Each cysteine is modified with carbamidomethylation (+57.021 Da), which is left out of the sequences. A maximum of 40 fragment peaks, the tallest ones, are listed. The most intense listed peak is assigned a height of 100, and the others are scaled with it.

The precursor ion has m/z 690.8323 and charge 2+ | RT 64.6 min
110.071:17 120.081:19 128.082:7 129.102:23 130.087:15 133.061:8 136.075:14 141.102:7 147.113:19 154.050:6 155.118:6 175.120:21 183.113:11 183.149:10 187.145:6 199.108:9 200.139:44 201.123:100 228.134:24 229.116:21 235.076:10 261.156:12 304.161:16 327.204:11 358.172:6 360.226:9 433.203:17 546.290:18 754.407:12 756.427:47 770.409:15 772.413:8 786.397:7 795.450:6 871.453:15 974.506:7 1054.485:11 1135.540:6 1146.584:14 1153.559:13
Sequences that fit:
* SM(+15.99)TAELEELVDK (90%)
Mods: oxidation on M2 | Theoretical neutral mass: 1379.6490 Da | Mass error: +0.7 ppm | Matched intensity: 15% | Bonds covered: 3 of 11 | Stretches of unproven order: S1-M2, T3-A4, E5-D11
Fragment assignments:
129.102 y1-H2O
130.087 y1-NH3
147.113 y1
235.076 b2
358.172 y6-NH3^2
974.506 y8
1146.584 y10

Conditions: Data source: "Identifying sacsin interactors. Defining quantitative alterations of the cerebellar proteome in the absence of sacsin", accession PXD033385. The study's record names Homo sapiens and Mus musculus. The sample: strain: C57BL/6; material: cerebellum; genotype: Sacs knockout; extract: whole tissue lysate (8 M urea); method: Orbitrap Exploris 480. Proteins were proteolysed with trypsin. Ions fragmented via HCD.